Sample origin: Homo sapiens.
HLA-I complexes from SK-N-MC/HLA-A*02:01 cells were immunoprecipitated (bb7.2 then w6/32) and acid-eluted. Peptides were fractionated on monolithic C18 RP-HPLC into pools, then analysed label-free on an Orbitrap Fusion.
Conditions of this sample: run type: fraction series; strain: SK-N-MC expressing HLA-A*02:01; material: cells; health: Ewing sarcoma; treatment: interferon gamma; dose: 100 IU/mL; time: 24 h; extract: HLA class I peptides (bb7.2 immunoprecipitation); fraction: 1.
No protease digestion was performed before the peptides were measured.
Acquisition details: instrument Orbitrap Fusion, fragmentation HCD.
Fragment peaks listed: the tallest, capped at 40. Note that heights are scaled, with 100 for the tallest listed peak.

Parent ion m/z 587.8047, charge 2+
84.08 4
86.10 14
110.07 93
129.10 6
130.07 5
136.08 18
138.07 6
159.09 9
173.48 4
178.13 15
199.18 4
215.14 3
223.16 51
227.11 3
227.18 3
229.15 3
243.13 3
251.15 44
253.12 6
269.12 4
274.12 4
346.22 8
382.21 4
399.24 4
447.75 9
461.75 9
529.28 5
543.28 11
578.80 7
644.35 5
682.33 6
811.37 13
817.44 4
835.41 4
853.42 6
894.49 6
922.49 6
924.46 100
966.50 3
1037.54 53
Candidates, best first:
1. HLLERSWYA (prob. 0.99)
PTMs: none
Formula: C55H79N15O14
Monoisotopic mass: 1173.5931 Da
Precursor error: +1.5 ppm
Explained intensity: 84%
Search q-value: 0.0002
Source protein: E3 ubiquitin-protein ligase synoviolin (SYVN1, Q86TM6)
Protein positions: 76-84
Organism: Homo sapiens
Neutral mass: 1173.595 Da
Fragment annotation: immonium L/I = 86.10 | immonium H = 110.07 | immonium Y = 136.08 | immonium W = 159.09 | LL-CO internal = 199.18 | LE-CO internal = 215.14 | a2 = 223.16 | LL internal = 227.18 | LE internal = 243.13 | b2 = 251.15 | y2 = 253.12 | SW internal = 274.12 | b3-H2O = 346.22 | LER internal = 399.24 | b7++ = 461.75 | b8++ = 543.28 | precursor-H2O++ = 578.80 | y5 = 682.33 | y6 = 811.37 | a7 = 894.49 | b7 = 922.49 | y7 = 924.46 | y8 = 1037.54